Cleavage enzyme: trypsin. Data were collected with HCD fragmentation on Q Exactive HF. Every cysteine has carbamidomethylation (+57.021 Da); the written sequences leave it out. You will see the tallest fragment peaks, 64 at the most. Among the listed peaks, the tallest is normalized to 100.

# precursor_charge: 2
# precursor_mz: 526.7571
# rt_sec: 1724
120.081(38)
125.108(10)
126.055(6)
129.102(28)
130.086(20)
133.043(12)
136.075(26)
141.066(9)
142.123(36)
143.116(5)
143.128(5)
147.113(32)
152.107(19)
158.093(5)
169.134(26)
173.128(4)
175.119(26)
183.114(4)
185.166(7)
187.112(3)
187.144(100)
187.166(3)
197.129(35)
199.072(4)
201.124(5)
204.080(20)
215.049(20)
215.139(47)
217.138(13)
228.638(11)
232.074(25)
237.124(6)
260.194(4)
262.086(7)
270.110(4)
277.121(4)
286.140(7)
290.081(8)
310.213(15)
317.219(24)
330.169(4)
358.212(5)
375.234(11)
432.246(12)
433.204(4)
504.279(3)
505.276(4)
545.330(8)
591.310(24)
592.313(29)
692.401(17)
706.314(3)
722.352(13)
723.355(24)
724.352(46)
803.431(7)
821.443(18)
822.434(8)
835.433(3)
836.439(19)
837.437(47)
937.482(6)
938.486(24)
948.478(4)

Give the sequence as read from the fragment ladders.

Charge 2+ and m/z 526.7571 put the neutral mass of the precursor at 1051.500 Da.

y series (read from the C-terminus; start 19.018, water plus a proton):
y1 147.113: +128.095 = K
y2 260.194: +113.081 = L/I
y3 317.219: +57.025 = G
y4 432.246: +115.027 = D
y5 545.330: +113.084 = L/I
y6 692.401: +147.071 = F
y7 821.443: +129.042 = E
The gap from the last y ion to the whole peptide (MH+) is 231.06, which corresponds to a gap that may be A + C(+57.02) (this step gives no order)

The steps fix [gap 231.06]EFLDGLK, where a mass stands for residues that they leave open. L = Leu or Ile.

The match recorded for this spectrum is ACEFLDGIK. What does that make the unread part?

231.06: AC[+57.0215], 231.068 by calculation
Peptide mass: 1051.501 Da (calculated).

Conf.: high
Peak labels:
147.11 y1
260.19 y2
317.22 y3
432.25 y4
545.33 y5
692.40 y6
821.44 y7
232.07 b2
129.10 y1-18
130.09 y1-17
803.43 y7-18
204.08 a2
286.14 int. LDG
120.08 imm F
133.04 imm C(cam)